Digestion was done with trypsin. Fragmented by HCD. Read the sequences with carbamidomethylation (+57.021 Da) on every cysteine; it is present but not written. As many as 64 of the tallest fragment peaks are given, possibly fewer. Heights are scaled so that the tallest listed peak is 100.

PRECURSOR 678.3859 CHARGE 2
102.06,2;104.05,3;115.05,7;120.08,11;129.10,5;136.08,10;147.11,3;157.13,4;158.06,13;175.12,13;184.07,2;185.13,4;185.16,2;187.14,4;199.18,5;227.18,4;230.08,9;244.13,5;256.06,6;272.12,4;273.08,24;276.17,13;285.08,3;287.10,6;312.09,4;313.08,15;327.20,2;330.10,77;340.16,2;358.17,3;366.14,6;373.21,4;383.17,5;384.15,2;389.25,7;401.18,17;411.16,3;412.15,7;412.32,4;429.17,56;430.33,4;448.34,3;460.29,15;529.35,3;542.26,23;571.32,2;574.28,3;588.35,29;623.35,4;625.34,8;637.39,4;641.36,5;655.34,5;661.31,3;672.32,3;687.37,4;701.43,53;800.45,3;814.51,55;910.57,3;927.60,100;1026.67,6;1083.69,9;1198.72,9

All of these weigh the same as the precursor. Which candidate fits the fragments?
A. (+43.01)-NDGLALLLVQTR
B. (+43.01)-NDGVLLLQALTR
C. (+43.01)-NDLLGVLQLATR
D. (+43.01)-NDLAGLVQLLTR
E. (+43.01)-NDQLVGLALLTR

Final answer: B, (+43.01)-NDGVLLLQALTR.

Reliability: high, 99%
Explained peaks: 175.12 y1 +R; 276.17 y2 +T; 389.25 y3 +L; 460.29 y4 +A; 588.35 y5 +Q; 701.43 y6 +L; 814.51 y7 +L; 927.60 y8 +L; 1026.67 y9 +V; 1083.69 y10 +G; 1198.72 y11 +D; 158.06 b1 +(+43.01)-N; 273.08 b2 +D; 330.10 b3 +G; 429.17 b4 +V; 542.26 b5 +L; 655.34 b6 +L; 571.32 y5-NH3; 910.57 y8-NH3; 256.06 b2-NH3; 312.09 b3-H2O; 313.08 b3-NH3; 411.16 b4-H2O; 412.15 b4-NH3; 401.18 a4; 157.13 internal AL-CO; 185.13 internal AL; 199.18 internal LL-CO; 227.18 internal LL; 272.12 internal DGV